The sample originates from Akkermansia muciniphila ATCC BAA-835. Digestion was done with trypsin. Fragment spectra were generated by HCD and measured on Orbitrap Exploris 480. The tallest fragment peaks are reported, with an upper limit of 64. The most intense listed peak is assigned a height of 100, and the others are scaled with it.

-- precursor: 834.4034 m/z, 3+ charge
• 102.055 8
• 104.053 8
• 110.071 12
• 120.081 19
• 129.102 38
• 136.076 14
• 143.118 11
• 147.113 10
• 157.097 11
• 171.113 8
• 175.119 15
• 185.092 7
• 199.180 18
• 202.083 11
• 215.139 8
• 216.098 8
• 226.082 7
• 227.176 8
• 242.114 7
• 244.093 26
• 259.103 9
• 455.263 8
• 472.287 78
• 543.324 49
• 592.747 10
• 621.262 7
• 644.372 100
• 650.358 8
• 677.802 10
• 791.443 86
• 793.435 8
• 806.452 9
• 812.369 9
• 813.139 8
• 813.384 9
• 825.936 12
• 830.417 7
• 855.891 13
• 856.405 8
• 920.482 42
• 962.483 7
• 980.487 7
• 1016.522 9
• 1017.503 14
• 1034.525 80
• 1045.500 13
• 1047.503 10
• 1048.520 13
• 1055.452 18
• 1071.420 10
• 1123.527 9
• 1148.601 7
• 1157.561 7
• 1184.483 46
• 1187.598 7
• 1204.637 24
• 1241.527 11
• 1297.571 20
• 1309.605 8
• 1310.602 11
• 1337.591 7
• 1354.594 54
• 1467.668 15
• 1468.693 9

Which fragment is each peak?
644.372 -> y6; 791.443 -> y7; 1034.525 -> y9; 472.287 -> y4; 1354.594 -> b12; 543.324 -> y5; 1184.483 -> b10; 920.482 -> y8; 244.093 -> internal-NE; 1204.637 -> y11; 1297.571 -> b11; 120.081 -> Imm-F; 1055.452 -> b9; 199.180 -> a2; 175.119 -> y1; 1467.668 -> b13; 1017.503 -> y9-NH3; 855.891 -> b15²⁺; 110.071 -> Imm-H; 157.097 -> internal-PS-CO; 143.118 -> internal-LG-CO; 592.747 -> b10²⁺; 677.802 -> b12²⁺; 1016.522 -> y9-H2O; 812.369 -> b7; 455.263 -> y4-NH3; 650.358 -> y12-H2O²⁺; 227.176 -> b2; 171.113 -> internal-LG; 102.055 -> Imm-E; 104.053 -> Imm-M; 216.098 -> internal-NE-CO; 1187.598 -> y11-NH3; 226.082 -> internal-NE-H2O; 185.092 -> internal-PS

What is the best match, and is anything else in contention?
LLDDSHMNEELGINEFTAPSIR (confidence 0.99)

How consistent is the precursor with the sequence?
The error is -0.8 ppm, given a calculated m/z of 834.4041.

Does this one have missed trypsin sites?
It has none.

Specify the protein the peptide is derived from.
Secreted protein (Amuc_1767, B2UMM9), residues 53 to 74.

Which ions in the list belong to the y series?
y1, y4, y5, y6, y7, y8, y9 and y11.